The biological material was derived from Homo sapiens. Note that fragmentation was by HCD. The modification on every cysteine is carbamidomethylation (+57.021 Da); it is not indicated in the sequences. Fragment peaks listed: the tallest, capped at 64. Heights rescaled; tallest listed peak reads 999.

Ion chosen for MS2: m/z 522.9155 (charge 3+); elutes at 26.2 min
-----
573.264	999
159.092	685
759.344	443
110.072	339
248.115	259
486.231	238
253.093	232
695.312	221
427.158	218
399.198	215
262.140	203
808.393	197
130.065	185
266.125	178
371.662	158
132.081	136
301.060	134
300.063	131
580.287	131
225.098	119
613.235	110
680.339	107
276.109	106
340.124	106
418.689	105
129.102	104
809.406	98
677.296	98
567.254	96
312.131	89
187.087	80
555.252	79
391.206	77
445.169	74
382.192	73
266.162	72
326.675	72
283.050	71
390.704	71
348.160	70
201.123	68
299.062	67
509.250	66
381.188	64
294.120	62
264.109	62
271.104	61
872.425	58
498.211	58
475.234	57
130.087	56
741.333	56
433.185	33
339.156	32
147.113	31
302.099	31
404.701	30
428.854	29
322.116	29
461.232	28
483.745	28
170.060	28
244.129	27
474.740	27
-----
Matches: {"GAHKDADLWSSHDK": "99%"}
PTMs: none
Chemical formula: C67H99N21O23
Error: +1.5 ppm
Share of listed intensity explained: 73%
Precursor neutral mass: 1565.725 Da
Order not shown by the fragments: G1-H3, K4-D5
Ions assigned:
110.072	H immonium
129.102	y1-H2O
130.087	y1-NH3
147.113	y1
159.092	W immonium
225.098	internal SH
244.129	y2-H2O
248.115	b3-H2O
253.093	internal HD
262.140	y2
266.125	b3
266.162	internal HK
294.120	internal SSH-H2O
302.099	internal DAD
312.131	internal SSH
322.116	internal SHD-H2O
339.156	b7-H2O²⁺
340.124	internal SHD
348.160	b7²⁺
371.662	y6-NH3²⁺
381.188	y3-H2O
399.198	y3
404.701	b8²⁺
427.158	internal SSHD
486.231	y4
498.211	internal WSSH
509.250	b5
555.252	y5-H2O
573.264	y5
580.287	b6
677.296	b7-H2O
695.312	b7
741.333	y6-H2O
759.344	y6
808.393	b8
872.425	y7